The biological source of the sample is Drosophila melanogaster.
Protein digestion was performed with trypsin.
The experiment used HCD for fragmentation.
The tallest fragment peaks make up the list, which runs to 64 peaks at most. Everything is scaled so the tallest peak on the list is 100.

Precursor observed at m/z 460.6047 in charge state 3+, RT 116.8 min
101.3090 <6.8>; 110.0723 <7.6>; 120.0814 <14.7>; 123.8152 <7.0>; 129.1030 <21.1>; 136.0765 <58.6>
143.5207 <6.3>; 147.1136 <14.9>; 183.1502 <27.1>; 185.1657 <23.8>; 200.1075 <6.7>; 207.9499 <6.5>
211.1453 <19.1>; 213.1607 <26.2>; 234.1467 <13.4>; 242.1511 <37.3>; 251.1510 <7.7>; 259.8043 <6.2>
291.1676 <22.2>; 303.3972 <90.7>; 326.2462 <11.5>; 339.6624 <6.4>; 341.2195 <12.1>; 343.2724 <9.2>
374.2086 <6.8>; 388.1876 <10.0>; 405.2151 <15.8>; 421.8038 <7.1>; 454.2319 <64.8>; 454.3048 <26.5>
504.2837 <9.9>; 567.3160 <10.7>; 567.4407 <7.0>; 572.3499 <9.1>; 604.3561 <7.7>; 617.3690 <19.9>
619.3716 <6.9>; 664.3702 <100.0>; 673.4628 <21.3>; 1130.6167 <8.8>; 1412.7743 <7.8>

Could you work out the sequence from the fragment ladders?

For the precursor at m/z 460.6047 in charge state 3+, the neutral mass is 1378.792 Da.

y ladder from the C-terminus, baseline water + proton = 19.018:
y1 147.1136: +128.0958 = K
y2 234.1467: +87.0331 = S
y3 291.1676: +57.0209 = G
y4 454.2319: +163.0643 = Y
y5 567.3160: +113.0841 = L/I
y6 664.3702: +97.0542 = P
From: last y ion; to: whole peptide (MH+); difference: 715.43 = a gap, not read here

From the N-terminus, the b series, with one proton (1.007) as its origin:
b2 213.1607: +212.1534 = possibly L/I + V (order not shown)
b3 326.2462: +113.0855 = L/I
b4 454.3048: +128.0586 = Q
b5 617.3690: +163.0642 = Y

From b 617.3690, y 664.3702 and the neutral mass: 99.07 = V

These singly charged ions give only part of the sequence: (212.1534 Da)LQYVPLYGSK. L = Leu or Ile.

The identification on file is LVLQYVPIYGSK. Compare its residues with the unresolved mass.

212.1534: LV, 212.152 by calculation
Its calculated mass is 1378.786 Da, and the precursor gives 1378.792.

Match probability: 0.99
Labelled peaks:
mz,ion
129.1030,y(1)-H2O
136.0765,Y immonium
147.1136,y(1)
183.1502,int(PI-CO)
185.1657,a(2)
211.1453,int(PI)
213.1607,b(2)
234.1467,y(2)
242.1511,int(LQ)
291.1676,y(3)
326.2462,b(3)
341.2195,int(VLQ)
374.2086,int(PIY)
405.2151,int(LQY)
454.2319,y(4)
454.3048,b(4)
504.2837,int(VLQY)
567.3160,y(5)
617.3690,b(5)
664.3702,y(6)